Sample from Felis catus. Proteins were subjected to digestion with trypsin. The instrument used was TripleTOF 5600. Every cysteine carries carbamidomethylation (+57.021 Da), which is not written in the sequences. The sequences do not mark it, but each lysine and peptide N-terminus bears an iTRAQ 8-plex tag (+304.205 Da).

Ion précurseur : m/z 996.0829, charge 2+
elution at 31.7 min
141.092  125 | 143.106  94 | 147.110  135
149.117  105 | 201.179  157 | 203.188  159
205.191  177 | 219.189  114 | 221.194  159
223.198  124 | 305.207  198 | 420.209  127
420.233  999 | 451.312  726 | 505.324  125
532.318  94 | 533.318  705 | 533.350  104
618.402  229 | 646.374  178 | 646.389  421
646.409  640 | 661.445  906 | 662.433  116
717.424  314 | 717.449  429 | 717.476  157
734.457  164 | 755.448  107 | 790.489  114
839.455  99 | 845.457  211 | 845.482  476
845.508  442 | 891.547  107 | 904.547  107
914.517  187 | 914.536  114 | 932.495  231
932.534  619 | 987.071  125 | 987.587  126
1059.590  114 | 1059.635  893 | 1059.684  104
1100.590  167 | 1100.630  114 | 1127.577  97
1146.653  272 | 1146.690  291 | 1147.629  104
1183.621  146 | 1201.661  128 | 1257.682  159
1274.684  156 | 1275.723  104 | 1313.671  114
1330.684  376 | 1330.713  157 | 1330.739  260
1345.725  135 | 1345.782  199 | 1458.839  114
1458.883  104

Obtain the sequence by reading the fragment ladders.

Neutral mass 1990.151 Da (precursor m/z 996.0829, 2+).

Start at 19.018 (water plus a proton) and follow the y series from the C-terminus:
y1 451.312: +432.294 = K(+304.21)
y3 661.445: +210.133 = possibly L/I + P (order not shown)
y4 790.489: +129.044 = E
y5 891.547: +101.058 = T
y7 1059.635: +168.088 = possibly A + P (order not shown)
y8 1146.653: +87.018 = S
y ion 1458.839: +312.186 = possibly R + R
From the last y ion to the intact peptide (MH+): 532.32 = possibly D + L/I, or E + V, after taking off the terminal +304.21 (order not shown)

b series, read from the N-terminus, starting from a proton (1.007):
b1 420.233: +419.226 = D with the terminal +304.21
b2 533.318: +113.085 = L/I
b3 646.409: +113.091 = L/I
b4 717.449: +71.040 = A
b5 845.508: +128.059 = Q
b6 932.534: +87.026 = S
b8 1100.630: +168.096 = possibly A + P (order not shown)
b9 1201.661: +101.031 = T
b10 1330.713: +129.052 = E
What remains between the final b ion and the whole peptide (MH+, less water)? 642.43 = unidentified residues

What the steps support is DLLAQS(168.096 Da)TE(210.133 Da)K; they leave the rest open. Read L as L or I.

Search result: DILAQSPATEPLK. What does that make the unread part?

Gap 168.096 -> PA (168.090)
Gap 210.133 -> PL (210.137)
Total: 1990.156 Da calculated, 1990.151 Da from the precursor.

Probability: 99%
Marked peaks: b1 420.23; y1 451.31; a2 505.32; b2 533.32; a3 618.40; b3 646.41; y3 661.45; b4 717.45; y4 790.49; b5 845.51; y5 891.55; b6-H2O 914.52; b6 932.53; prec-H2O²⁺ 987.07; prec-NH3²⁺ 987.59; y7 1059.64; b8 1100.63; y8 1146.65; b9 1201.66; y9-NH3 1257.68; b10-NH3 1313.67; b10 1330.71; y10 1345.78; y11 1458.84